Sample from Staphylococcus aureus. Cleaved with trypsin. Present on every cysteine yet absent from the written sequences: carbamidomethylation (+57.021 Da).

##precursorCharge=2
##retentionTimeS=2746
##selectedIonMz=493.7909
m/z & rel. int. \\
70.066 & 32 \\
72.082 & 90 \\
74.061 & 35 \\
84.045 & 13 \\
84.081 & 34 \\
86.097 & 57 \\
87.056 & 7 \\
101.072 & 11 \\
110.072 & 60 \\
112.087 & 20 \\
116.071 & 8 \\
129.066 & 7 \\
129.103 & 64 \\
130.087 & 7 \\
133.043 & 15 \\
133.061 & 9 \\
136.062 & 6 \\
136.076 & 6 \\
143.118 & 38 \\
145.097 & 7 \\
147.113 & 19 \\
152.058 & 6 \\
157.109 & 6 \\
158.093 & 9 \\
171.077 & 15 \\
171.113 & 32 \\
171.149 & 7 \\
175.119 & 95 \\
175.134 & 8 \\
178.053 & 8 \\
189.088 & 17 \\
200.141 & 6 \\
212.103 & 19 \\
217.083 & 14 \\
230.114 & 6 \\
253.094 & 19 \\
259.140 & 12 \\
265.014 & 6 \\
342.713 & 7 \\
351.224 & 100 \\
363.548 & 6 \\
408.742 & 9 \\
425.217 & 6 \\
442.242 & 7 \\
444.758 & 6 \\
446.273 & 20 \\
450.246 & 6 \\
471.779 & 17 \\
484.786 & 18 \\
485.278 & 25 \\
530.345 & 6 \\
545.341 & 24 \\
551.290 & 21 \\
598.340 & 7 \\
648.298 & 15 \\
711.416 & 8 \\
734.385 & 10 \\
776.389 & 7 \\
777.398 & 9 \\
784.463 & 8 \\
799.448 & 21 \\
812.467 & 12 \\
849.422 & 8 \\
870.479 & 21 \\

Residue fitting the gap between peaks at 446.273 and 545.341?
A residue mass of 99.068, that of valine (V), matches the observed gap of 99.068.

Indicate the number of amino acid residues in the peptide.
9 residues.

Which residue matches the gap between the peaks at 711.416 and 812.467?
The match is threonine (T): gap 101.051, residue mass 101.048.

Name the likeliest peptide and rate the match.
- VADRVGITR, probability 99%

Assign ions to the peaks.
175.119,y1+
446.273,y4+
545.341,y5+
351.224,y6++
408.742,y7++
171.113,b2+
442.242,b4+
711.416,b7+
812.467,b8+
157.109,y1-H2O+
158.093,y1-NH3+
259.140,y2-NH3+
342.713,y6-NH3++
799.448,y7-NH3+
870.479,y8-NH3+
425.217,b4-NH3+
143.118,a2+
484.786,precursor-H2O++
485.278,precursor-NH3++
72.082,imm. V
74.061,imm. T
86.097,imm. L/I
112.087,imm. R-NH3

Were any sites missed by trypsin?
1 altogether: after R4.

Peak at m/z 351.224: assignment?
It is y6++ at m/z 351.224: the last 6 residues (RVGITR), charge 2+.